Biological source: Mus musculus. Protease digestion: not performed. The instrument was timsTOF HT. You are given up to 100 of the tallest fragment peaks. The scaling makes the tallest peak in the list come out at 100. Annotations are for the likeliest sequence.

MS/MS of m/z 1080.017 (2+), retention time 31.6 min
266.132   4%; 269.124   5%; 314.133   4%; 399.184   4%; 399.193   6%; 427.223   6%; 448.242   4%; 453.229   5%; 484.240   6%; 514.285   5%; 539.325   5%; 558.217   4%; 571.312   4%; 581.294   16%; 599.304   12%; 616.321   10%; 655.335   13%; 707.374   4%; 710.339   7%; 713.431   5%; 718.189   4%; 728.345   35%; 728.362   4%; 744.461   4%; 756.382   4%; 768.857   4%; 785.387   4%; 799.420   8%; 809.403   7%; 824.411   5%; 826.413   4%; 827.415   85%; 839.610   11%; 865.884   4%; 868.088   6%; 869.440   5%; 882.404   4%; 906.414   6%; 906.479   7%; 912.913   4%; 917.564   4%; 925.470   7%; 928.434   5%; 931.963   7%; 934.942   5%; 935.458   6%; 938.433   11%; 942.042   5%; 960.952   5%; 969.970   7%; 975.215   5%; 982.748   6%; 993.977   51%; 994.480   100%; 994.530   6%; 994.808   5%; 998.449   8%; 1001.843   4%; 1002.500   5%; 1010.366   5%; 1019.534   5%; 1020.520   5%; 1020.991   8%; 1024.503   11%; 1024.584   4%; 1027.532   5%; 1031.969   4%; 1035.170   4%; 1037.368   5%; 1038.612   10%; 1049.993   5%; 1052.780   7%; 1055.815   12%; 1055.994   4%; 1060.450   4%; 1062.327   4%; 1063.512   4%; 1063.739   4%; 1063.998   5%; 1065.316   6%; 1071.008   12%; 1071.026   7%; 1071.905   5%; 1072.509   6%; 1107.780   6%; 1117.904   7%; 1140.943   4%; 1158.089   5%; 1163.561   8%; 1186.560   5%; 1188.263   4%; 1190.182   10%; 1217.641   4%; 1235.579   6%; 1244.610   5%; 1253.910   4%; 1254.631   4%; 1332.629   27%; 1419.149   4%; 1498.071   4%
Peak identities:
994.48 y18++ isotope
827.42 b8
993.98 y18++
728.35 b7
1332.63 y12
581.29 b6-H2O
599.30 b6
1071.01 prec-H2O++
799.42 a8
809.40 b8-H2O
710.34 b7-H2O
969.97 b18++
1235.58 y11
906.41 y8
960.95 b18-H2O++
314.13 int PES
399.18 b4
571.31 a6
First choice: ATPESLEVPEVTEDVDRATT
Est. probability: 90%
Molecular formula: C90H147N23O38; Theoretical neutral mass: 2158.0277 Da; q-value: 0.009; Species: Mus musculus; Order not fixed by the main ion series: A1-T2, P3-E4, S5-L6, E10-T12, E13-A18